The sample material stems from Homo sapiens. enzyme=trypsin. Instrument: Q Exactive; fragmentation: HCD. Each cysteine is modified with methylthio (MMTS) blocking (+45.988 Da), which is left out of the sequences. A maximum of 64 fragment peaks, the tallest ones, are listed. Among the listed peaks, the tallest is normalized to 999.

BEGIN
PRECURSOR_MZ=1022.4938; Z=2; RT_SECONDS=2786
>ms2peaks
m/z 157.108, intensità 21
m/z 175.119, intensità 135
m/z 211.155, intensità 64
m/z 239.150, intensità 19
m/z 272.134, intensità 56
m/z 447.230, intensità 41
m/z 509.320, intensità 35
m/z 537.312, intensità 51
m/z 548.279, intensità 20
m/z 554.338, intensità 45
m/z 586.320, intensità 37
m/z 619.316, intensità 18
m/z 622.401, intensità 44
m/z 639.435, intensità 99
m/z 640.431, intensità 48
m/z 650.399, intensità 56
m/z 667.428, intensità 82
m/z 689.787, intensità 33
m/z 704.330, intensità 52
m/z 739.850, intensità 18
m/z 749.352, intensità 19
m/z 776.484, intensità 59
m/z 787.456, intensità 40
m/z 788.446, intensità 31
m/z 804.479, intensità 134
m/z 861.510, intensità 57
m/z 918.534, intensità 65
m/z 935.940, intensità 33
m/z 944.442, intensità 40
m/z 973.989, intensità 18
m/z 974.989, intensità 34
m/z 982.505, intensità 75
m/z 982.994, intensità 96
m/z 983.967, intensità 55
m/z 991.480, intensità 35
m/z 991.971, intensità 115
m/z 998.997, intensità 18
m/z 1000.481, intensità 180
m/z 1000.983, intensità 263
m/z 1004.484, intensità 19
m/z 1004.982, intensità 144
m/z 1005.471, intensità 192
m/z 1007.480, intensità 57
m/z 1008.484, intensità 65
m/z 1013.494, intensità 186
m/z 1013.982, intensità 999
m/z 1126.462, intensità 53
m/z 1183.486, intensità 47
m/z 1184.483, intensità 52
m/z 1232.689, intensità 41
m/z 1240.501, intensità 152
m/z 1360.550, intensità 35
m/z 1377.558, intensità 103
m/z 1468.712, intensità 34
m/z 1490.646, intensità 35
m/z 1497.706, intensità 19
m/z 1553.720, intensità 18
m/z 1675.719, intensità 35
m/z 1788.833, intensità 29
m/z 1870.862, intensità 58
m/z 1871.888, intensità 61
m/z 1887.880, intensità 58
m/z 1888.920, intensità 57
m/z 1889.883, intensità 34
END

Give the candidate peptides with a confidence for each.
RVLGQLHGGPSSCSATGTNR
Conf.: almost certain

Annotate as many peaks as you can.
157.108,y1-H2O
175.119,y1
239.150,b2-NH3
272.134,y2-NH3
447.230,y4
537.312,b5-NH3
548.279,y5
554.338,b5
586.320,b12-H2O^2
619.316,y6
650.399,b6-NH3
667.428,b6
704.330,b14-H2O^2
739.850,b15-H2O^2
776.484,a7
787.456,b7-NH3
804.479,b7
861.510,b8
918.534,b9
935.940,y19-NH3^2
944.442,y19^2
1013.494,prec-H2O^2
1013.982,prec-NH3^2
1126.462,y11
1183.486,y12
1184.483,y12 iso1
1240.501,y13
1360.550,y14-NH3
1377.558,y14
1490.646,y15
1675.719,y17
1788.833,y18
1870.862,y19-NH3
1887.880,y19

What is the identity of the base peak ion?
The identity of the m/z 1013.982 peak is prec-NH3^2: the whole peptide after loss of ammonia.

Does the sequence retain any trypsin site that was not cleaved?
The peptide has 1, after R1.

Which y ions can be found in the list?
y1, y4, y5, y6, y11, y12, y13, y14, y15, y17, y18 and y19.